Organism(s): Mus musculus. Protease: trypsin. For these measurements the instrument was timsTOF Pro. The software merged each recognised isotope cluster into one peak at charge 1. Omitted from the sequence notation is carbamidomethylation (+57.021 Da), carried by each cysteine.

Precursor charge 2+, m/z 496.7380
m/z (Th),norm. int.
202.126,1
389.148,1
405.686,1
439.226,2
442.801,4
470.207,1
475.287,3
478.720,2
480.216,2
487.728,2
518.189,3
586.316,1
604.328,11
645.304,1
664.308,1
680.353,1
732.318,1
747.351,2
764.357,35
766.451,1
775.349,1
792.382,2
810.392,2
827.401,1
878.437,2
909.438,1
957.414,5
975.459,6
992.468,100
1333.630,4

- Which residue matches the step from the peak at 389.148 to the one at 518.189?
  For a gap of 129.041, the match is glutamate (E), with residue mass 129.043.

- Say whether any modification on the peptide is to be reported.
  Yes, the peptide bears hydroxyisobutyrylation on K5.

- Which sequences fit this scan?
  DLCEK(hib)NK, fairly high

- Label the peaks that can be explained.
  992.468: parent | 764.357: y(5) | 604.328: y(4) | 518.189: b(4) | 475.287: y(3) | 439.226: y(6)++ | 487.728: parent-H2O++ | 732.318: b(5) | 389.148: b(3) | 586.316: y(4)-H2O

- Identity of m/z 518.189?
  m/z 518.189 represents b(4), namely the first 4 residues (DLCE), charge 1+.

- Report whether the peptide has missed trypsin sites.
  No site was missed.

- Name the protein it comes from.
  Calbindin (Calb1, P12658), residues 217 to 223.